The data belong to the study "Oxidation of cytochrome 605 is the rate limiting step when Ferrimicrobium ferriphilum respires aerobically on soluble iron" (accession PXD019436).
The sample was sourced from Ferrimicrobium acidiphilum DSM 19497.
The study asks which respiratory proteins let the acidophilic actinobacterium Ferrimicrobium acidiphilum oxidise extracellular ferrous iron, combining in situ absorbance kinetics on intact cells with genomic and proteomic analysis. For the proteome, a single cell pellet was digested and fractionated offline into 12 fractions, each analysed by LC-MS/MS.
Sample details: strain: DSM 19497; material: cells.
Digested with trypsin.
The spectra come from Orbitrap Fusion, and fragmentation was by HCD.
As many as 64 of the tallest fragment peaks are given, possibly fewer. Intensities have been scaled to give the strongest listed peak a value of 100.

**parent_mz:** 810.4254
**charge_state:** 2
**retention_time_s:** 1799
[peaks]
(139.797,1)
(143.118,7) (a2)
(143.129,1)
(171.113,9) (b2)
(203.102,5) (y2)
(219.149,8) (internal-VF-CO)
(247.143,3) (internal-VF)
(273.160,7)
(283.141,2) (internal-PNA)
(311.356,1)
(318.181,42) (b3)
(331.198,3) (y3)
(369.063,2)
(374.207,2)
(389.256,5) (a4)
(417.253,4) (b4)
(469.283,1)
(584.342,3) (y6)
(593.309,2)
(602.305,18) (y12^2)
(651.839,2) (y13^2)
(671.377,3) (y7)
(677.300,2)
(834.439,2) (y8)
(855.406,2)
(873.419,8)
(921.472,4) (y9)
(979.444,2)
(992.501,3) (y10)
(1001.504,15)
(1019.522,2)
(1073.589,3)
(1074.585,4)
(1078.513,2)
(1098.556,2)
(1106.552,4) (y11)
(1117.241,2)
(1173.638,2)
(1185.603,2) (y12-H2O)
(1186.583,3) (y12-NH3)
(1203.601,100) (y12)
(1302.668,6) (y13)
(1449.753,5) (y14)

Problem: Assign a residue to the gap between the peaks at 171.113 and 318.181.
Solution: Delta = 147.068; match: phenylalanine (F) (residue mass 147.068).

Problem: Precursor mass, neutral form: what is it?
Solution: 1618.836 Da, where the mass equals 2 times (m/z − 1.00728).

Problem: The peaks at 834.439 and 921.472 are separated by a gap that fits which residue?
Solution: Taking the difference yields 87.033, in agreement with serine (S), residue mass 87.032.

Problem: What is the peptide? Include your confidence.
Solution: AVFVPNASYSGPVKPS
Reliability: very strong, 99%

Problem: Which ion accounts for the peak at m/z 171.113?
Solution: The m/z 171.113 peak is b2, meaning the first 2 residues (AV), charge 1+.

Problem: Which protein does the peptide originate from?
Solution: Periplasmic oligopeptide-binding protein (oppA, A0A0D8FXN5), residues 278 to 293.

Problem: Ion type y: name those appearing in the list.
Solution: y2, y3, y6, y7, y8, y9, y10, y11, y12, y13 and y14.

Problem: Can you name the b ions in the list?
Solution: b2, b3 and b4.